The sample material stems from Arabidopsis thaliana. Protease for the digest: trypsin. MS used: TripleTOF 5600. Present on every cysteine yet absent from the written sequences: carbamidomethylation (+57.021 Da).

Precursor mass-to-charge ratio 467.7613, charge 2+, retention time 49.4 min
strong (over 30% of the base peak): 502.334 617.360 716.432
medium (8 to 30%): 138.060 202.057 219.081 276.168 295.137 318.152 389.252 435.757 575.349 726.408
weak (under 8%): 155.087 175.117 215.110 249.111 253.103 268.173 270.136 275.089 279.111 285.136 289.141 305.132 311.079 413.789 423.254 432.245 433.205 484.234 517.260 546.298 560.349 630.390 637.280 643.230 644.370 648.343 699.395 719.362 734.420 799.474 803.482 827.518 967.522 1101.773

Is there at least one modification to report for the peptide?
Yes. Modification(s): oxidation on M2.

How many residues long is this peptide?
8 residues.

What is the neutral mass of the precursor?
That works out to 933.508 Da: (m/z − 1.00728) × 2.

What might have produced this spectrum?
* AM(+15.99)VDILTR | high, 99%

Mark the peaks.
716.432: y6
617.360: y5
502.334: y4
435.757: p-CH4SO 2+
219.081: b2
276.168: y2
389.252: y3
318.152: b3
799.474: y7-CH4SO
175.117: y1
699.395: y6-NH3

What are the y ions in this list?
y1, y2, y3, y4, y5 and y6.